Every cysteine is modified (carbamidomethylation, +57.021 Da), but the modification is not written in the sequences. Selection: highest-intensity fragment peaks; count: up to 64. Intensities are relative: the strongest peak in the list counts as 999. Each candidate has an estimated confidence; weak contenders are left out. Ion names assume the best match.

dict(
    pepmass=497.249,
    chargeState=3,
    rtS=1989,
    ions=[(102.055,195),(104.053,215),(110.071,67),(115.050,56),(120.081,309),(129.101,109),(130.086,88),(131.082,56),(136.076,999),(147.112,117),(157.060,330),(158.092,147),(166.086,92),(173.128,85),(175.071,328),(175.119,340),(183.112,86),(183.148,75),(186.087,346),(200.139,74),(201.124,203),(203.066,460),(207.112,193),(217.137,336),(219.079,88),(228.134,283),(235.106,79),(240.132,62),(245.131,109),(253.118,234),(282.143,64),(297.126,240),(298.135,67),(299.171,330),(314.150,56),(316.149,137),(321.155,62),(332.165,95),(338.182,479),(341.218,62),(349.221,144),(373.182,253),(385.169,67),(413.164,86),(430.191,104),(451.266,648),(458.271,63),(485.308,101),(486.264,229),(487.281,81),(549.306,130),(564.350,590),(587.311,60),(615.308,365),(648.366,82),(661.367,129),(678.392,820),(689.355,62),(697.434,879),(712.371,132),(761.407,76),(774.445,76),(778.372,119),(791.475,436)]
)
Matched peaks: y_1 +K 147.11, y_5 549.31, y_6 +Y 712.37, b_3 +RSE 373.18, b_4 +I 486.26, b_5 +E 615.31, b_6 +Y 778.37, y_1-H2O 129.10, y_1-NH3 130.09, y_2-H2O 200.14, y_2-NH3 201.12, y_5-CH4SO 485.31, y_6-CH4SO 648.37, a_4 458.27, a_5 587.31, internal-AM[Oxidation]L 332.17, immonium E 102.06, immonium M 104.05, immonium Y 136.08
Hits:
1) RSEIEYYAM[Oxidation]LAK (very high)
Theoretical neutral mass: 1488.7283 Da
Bonds covered: 6 of 11
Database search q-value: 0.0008
Precursor neutral mass: 1488.725 Da

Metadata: Species: Arabidopsis thaliana. Experimental condition: material: anthers; time: flower stage 12-15; genotype: QQS overexpression (35S:QQS-GFP); extract: anti-GFP immunoprecipitation. Cleaved with trypsin. Setup: LTQ, HCD.